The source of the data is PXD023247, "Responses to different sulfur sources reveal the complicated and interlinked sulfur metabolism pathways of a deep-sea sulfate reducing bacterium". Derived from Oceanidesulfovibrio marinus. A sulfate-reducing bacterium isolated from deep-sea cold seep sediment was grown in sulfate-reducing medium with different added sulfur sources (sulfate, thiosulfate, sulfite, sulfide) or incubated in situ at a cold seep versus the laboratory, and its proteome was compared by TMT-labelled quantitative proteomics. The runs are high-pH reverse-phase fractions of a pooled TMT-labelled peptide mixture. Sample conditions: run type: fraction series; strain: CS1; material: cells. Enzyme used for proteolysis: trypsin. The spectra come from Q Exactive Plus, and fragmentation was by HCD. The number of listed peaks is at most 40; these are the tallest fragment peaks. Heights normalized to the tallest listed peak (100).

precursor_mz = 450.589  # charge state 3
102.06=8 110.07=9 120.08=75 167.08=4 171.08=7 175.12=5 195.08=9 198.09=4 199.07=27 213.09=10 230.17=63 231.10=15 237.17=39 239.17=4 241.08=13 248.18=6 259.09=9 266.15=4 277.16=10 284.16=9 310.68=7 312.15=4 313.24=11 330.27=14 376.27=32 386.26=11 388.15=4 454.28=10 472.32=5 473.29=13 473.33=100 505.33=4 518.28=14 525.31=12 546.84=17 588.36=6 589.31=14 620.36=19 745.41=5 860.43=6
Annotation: 473.33 [y2] | 230.17 [whole tag] | 237.17 [y2++] | 376.27 [y1] | 102.06 [Imm-E]
Assignment: [+229.1629]-M[+15.9949]ISGENPK[+229.1629]
Probability correct: 90%
Competing matches: n/a
PTMs: a TMT 6/10/11-plex tag on the N-terminus, oxidation on M1 and a TMT 6/10/11-plex tag on K8; Chemical formula: C52[13C]8H102N12[15N]2O18S; Calculated mass: 1348.7426 Da; Cleavages seen: 2 of 7; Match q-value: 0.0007; From protein: RNA polymerase factor sigma-54 (rpoN, A0A6P1ZBH7); Species: Oceanidesulfovibrio marinus; Order not shown by the fragments: M1-N6